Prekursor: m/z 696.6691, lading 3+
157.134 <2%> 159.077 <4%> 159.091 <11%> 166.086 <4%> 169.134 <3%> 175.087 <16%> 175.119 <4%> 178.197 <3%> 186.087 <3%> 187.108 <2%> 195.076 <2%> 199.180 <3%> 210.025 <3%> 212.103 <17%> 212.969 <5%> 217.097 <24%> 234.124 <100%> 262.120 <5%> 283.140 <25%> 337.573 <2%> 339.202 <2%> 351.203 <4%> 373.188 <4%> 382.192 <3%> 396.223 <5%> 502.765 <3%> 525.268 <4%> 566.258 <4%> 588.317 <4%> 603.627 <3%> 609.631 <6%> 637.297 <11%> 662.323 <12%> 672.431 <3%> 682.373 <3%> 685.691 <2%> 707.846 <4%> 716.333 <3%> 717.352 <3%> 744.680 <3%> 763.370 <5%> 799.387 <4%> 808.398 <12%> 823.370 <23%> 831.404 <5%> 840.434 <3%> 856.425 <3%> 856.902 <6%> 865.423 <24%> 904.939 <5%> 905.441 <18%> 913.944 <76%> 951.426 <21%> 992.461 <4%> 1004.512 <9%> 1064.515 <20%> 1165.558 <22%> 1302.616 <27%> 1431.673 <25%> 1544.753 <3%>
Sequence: NFPNAIEHTLQWARDEF
P(correct): 99%
Modified residues: none; Formula: C95H134N26O28; Matched intensity: 79%; Backbone bonds with an ion: 13 of 16; Protein's organism: Homo sapiens; Order not fixed by the main ion series: N1-F2, R14-E16
Fragment matches:
* 159.091 = immonium W
* 166.086 = y1
* 186.087 = internal NA
* 212.103 = internal PN
* 234.124 = a2
* 262.120 = b2
* 283.140 = internal PNA
* 396.223 = internal PNAI
* 525.268 = internal PNAIE
* 566.258 = y4
* 609.631 = y15+++
* 637.297 = y5
* 662.323 = internal PNAIEH
* 716.333 = y11++
* 717.352 = b12-H2O++
* 799.387 = y13-H2O++
* 808.398 = y13++
* 823.370 = y6
* 831.404 = b14-NH3++
* 856.425 = y14-H2O++
* 856.902 = y14-NH3++
* 865.423 = y14++
* 904.939 = y15-H2O++
* 905.441 = b8-H2O
* 913.944 = y15++
* 951.426 = y7
* 1064.515 = y8
* 1165.558 = y9
* 1302.616 = y10
* 1431.673 = y11
* 1544.753 = y12

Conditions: This one is from Homo sapiens. The sample: material: lung tissue; clinical group: lung adenocarcinoma tumor; method: nanoLC-MS/MS, Q Exactive Plus, data-dependent, label-free. Fragmentation = HCD.